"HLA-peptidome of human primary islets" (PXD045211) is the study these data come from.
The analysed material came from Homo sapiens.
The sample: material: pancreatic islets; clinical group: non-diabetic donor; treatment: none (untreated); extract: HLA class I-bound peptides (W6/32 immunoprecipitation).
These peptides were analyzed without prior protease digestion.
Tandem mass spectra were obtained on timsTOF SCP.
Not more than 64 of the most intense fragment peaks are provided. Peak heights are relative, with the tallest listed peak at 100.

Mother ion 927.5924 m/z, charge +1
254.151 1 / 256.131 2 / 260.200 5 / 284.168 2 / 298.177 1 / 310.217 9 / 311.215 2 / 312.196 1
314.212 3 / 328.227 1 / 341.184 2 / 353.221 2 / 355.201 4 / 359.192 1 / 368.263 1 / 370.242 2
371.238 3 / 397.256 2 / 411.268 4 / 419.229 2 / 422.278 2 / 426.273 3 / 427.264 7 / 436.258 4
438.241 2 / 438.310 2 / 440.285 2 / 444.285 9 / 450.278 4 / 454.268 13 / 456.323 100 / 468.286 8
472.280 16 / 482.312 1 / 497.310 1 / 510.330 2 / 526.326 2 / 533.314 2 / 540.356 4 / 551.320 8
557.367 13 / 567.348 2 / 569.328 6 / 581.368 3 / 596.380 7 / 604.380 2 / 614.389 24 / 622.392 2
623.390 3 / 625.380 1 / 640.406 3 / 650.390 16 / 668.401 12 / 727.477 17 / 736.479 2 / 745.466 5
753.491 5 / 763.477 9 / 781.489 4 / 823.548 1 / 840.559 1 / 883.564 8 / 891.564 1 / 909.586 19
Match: SLLGTPVLK (almost certain, 99%)
Modifications: none
Molecular formula: C43H78N10O12
Calculated mass: 926.5801 Da
Precursor mass error: +5.5 ppm
Matched intensity: 79%
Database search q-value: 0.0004
From protein: Cystic fibrosis transmembrane conductance regulator (CFTR, P13569)
Residues the ladder does not order: none
Assignments:
y4	456.323
y6	614.389
p-18	909.586
y7	727.477
b7-18	650.390
b5	472.280
b5-18	454.268
y5	557.367
b7	668.401
int(PVL)	310.217
b8-18	763.477
a5	444.285
b6-18	551.320
y6-18	596.380
b6	569.328
y2	260.200
a8	753.491
int(GTPV)	355.201
b8	781.489
int(TPVL)	411.268
y5-17	540.356
b4	371.238
b3	314.212
a7	640.406
int(GTP)	256.131
int(PVL) M+1	311.215
b4-18	353.221
y4-18	438.310
y8-17	823.548
int(TPV)	298.177
y8	840.559